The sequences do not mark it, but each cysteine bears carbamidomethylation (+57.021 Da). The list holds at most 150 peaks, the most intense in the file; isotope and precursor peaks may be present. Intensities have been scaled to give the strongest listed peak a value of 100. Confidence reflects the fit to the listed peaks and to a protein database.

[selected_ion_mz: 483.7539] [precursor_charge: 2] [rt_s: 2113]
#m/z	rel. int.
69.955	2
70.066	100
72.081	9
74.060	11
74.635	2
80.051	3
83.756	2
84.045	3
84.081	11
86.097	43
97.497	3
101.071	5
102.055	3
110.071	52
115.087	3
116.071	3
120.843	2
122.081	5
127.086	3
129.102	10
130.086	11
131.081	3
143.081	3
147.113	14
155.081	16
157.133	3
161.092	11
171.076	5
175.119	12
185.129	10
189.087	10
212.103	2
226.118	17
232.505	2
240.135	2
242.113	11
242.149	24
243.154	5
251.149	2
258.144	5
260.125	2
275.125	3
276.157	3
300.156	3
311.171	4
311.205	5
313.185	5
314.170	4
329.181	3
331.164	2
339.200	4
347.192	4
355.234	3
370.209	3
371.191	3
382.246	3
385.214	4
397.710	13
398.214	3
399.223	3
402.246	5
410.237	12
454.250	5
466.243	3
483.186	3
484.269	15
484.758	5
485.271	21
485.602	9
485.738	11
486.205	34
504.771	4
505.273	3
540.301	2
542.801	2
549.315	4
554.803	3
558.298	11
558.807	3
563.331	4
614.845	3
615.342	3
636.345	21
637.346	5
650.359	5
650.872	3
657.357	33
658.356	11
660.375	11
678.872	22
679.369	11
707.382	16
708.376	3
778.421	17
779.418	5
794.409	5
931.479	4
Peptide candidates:
- TSAASFINR: 99%
Modifications: none; Elemental formula: C41H67N13O14; Calculated mass: 965.4930 Da; Explained intensity: 22%; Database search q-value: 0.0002; Taxon: Synechocystis sp.; Observed mass: 965.493 Da; Order taken from the database: T1-S2, I7-N8
Fragment annotation: [(86.097, "Imm-L/I"), (636.345, "y5"), (778.421, "y7"), (707.382, "y6"), (175.119, "y1"), (242.113, "b3-18"), (74.060, "a1"), (161.092, "a2"), (189.087, "b2"), (171.076, "b2-18"), (779.418, "y7 13C"), (637.346, "y5 13C"), (402.246, "y3"), (549.315, "y4"), (385.214, "y3-17"), (260.125, "b3"), (331.164, "b4")]

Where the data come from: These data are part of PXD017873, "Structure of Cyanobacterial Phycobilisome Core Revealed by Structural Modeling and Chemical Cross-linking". The sample analysed here came from Synechocystis sp. PCC 6803 substr. GT-S. Conditions of this sample: treatment: BS3 chemical cross-linking. The digesting enzyme was trypsin. MS used: Q Exactive HF.